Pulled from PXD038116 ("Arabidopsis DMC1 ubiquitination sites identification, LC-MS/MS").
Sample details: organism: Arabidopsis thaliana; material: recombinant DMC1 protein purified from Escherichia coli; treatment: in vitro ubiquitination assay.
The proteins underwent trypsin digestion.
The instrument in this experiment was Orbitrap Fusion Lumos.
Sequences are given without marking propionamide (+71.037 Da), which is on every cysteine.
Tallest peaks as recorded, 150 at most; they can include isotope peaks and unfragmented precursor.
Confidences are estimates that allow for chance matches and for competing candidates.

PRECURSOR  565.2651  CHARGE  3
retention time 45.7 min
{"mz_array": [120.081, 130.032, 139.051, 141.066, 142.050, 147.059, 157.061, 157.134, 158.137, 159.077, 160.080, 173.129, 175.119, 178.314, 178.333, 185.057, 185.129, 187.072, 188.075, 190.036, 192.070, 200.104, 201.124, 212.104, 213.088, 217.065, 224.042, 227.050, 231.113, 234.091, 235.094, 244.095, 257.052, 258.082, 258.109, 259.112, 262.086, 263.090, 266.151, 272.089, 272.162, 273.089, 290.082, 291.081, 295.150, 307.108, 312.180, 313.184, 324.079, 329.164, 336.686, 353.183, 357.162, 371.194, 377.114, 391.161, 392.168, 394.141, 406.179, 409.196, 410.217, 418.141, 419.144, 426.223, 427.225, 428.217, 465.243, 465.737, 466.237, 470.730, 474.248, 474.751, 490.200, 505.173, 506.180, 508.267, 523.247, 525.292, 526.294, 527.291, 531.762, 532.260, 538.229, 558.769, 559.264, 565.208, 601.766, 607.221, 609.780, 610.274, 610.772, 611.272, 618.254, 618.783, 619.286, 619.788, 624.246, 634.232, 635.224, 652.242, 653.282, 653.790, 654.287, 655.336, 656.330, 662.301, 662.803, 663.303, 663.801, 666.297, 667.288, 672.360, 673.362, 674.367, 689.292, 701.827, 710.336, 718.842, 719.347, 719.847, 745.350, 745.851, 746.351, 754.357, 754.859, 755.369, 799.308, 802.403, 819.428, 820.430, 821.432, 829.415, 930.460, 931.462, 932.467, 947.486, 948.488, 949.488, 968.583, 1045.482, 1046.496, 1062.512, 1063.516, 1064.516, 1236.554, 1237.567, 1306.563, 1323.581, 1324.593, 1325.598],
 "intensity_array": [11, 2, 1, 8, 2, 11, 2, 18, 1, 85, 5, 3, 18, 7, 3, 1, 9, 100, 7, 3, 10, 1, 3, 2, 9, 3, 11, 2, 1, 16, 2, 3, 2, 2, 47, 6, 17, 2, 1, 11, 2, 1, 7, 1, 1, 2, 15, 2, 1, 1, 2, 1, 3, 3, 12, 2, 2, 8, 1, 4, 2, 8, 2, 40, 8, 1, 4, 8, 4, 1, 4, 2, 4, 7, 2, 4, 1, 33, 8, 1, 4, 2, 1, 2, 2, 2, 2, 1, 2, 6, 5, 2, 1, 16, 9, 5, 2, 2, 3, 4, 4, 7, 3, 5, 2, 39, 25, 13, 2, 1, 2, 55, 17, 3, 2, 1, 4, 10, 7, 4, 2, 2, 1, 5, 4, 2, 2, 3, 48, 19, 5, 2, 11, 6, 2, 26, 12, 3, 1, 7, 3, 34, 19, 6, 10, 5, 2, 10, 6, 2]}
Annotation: b2 = 187.07, a2 = 159.08, y5 = 672.36, y6 = 819.43, b3 = 258.11, y3 = 426.22, y10++ = 662.30, y8 = 1062.51, y4 = 525.29, y7 = 947.49, y10++ isotope = 662.80, y8 isotope = 1063.52, y6 isotope = 820.43, internal AL-CO = 157.13, y1 = 175.12, y5 isotope = 673.36, internal SC = 262.09, internal SC-CO = 234.09, y9++ = 618.78, y2 = 312.18, y10++ 2nd isotope = 663.30, internal SCD = 377.11, y7 isotope = 948.49, imm F = 120.08, y7-NH3 = 930.46, y10 = 1323.58, y11++ = 718.84, y9 = 1236.55, internal AL = 185.13, y9++ isotope = 619.29, y4 isotope = 526.29, y7-NH3++ = 465.74, internal CDQ = 418.14, y3 isotope = 427.23, y10-NH3++ = 653.79, y11++ isotope = 719.35, b2 isotope = 188.08, internal SCDQ = 505.17, internal CD = 290.08, y8-NH3 = 1045.48, y10 isotope = 1324.59, y9-NH3++ = 610.27, y7-NH3 isotope = 931.46, b3 isotope = 259.11, y8 2nd isotope = 1064.52, y9 isotope = 1237.57, y12++ = 754.36, a2 isotope = 160.08, y5-NH3 = 655.34, y9-NH3++ isotope = 610.77, y9++ 2nd isotope = 619.79, y6 2nd isotope = 821.43, y8++ = 531.76, y12++ isotope = 754.86, y11-NH3++ = 710.34, y3-NH3 = 409.20, y11++ 2nd isotope = 719.85, y7-NH3++ isotope = 466.24, y7++ = 474.25, y4-NH3 = 508.27, internal LSCD = 490.20, y10-NH3++ isotope = 654.29, y5 2nd isotope = 674.37, y6-NH3 = 802.40, y7 2nd isotope = 949.49, b4 = 371.19, internal LS-CO = 173.13, internal LS = 201.12, internal DQ = 244.10, y10 2nd isotope = 1325.60, y10++ 3rd isotope = 663.80, y6++ = 410.22, y12-NH3++ = 745.85, internal SCDQ isotope = 506.18, y8++ isotope = 532.26, y12-H2O++ = 745.35, y5++ = 336.69, internal CDQF = 565.21, y10-NH3 = 1306.56, internal CDQ isotope = 419.14, internal SC isotope = 263.09, y7++ isotope = 474.75, y2 isotope = 313.18, y9-NH3++ 2nd isotope = 611.27, internal DQF = 391.16, internal ALS = 272.16, internal SC-CO isotope = 235.09, y7-NH3 2nd isotope = 932.47, y9-H2O++ = 609.78, y12-NH3++ isotope = 746.35, internal AL-CO isotope = 158.14, y8-NH3++ = 523.25, y2-NH3 = 295.15, internal DQFF = 538.23, b4-H2O = 353.18
Candidate sequences:
#1 DAALSCDQFFVNHR, probability 99%
Error: +3.3 ppm
Matched intensity: 86%
Observed mass: 1692.773 Da